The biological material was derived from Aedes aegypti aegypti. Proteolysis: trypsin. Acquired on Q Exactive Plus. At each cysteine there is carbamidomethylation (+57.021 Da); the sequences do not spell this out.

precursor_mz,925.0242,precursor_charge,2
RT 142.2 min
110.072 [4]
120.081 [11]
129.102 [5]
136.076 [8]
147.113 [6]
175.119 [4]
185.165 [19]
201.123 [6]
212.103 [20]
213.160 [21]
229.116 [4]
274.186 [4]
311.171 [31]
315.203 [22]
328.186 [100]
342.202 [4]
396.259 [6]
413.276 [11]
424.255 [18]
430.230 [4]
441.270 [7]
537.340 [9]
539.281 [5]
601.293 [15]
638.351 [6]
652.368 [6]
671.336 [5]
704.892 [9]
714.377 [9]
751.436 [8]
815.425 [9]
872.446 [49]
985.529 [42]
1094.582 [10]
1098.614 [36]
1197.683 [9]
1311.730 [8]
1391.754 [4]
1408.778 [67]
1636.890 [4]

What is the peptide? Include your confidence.
#1 VLDLPNVILGTLGNDPAK (0.99)

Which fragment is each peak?
b3 (328.186), y14 (1408.778), y9 (872.446), y10 (985.529), y11 (1098.614), internal PNV (311.171), y3 (315.203), b2 (213.160), internal PN (212.103), a2 (185.165), internal LPNV (424.255), y6 (601.293), a4 (413.276), internal PNVIL (537.340), y8 (815.425), y14^2 (704.892), y7 (714.377), y12 (1197.683), y13 (1311.730), b7 (751.436), b4 (441.270), y1 (147.113), b6 (652.368), y2-NH3 (201.123), y1-H2O (129.102), internal LD (229.116), y16 (1636.890), y14-NH3 (1391.754), y4 (430.230), internal LDL (342.202)

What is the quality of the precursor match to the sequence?
The deviation from the calculated m/z of 925.0251 is -1.0 ppm.

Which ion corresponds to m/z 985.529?
m/z 985.529 is assigned as y10, that is, the last 10 residues (LGTLGNDPAK), charge 1+.